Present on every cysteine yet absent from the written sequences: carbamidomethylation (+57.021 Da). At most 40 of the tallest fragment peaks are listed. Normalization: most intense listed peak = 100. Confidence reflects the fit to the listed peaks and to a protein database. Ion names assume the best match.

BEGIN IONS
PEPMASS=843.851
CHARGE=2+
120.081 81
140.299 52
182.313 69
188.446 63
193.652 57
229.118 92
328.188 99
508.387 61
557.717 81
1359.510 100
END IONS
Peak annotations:
  1359.510 y11
  229.118 b2 +LD
  328.188 b3 +V
  120.081 imm. F
Possible peptides:
1) LDVFESM(ox)ETSHFND (prob. 60%)
2) none of these (prob. 40%)
Neutral mass: 1685.687 Da

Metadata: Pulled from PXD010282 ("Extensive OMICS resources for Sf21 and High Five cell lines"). The study's record names Spodoptera frugiperda and Trichoplusia ni. Conditions of this sample: strain: High Five; material: cells; extract: tryptic peptides, high pH reversed-phase prefractionated; method: MaxQuant Andromeda peak list, HCD FTMS. enzyme=trypsin. Fragment m/z values are singly charged equivalents where a charge could be assigned, and as recorded otherwise.